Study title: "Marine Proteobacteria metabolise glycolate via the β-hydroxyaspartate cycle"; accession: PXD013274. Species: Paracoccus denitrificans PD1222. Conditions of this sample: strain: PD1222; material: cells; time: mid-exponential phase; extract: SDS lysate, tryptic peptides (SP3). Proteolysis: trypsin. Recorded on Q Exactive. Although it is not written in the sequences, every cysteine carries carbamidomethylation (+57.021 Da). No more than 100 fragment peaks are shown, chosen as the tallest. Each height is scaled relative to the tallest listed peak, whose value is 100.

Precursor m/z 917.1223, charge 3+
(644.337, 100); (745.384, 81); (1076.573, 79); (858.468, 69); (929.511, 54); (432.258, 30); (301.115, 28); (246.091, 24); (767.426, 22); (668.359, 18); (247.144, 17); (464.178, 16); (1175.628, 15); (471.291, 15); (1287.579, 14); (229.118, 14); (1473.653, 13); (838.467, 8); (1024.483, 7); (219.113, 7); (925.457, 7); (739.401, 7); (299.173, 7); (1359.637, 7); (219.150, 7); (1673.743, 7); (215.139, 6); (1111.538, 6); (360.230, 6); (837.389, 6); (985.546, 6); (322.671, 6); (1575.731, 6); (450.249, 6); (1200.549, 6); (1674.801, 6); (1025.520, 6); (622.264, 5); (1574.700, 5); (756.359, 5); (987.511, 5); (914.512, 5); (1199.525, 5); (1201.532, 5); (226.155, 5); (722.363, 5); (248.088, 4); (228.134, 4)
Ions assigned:
432.258: y(4)
644.337: y(6)
322.671: y(6)^2
745.384: y(7)
858.468: y(8)
929.511: y(9)
1076.573: y(10)
301.115: b(3)
464.178: b(4)
1574.700: b(14)
837.389: b(15)^2
215.139: int IT
219.113: int FA
219.150: int VF-CO
226.155: int PK
229.118: int DL
247.144: int VF
360.230: int LVF
668.359: int PKVDDL
Candidate: NADYWGEAPKVDDLVFAITPDASVR
Conf.: high
Modified residues: none; Formula: C124H185N31O40; Calculated mass: 2748.3395 Da; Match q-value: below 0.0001; From protein: Extracellular solute-binding protein, family 5 (Pden_1671, A1B2M4); Taxon: Paracoccus denitrificans; Precursor neutral mass: 2748.345 Da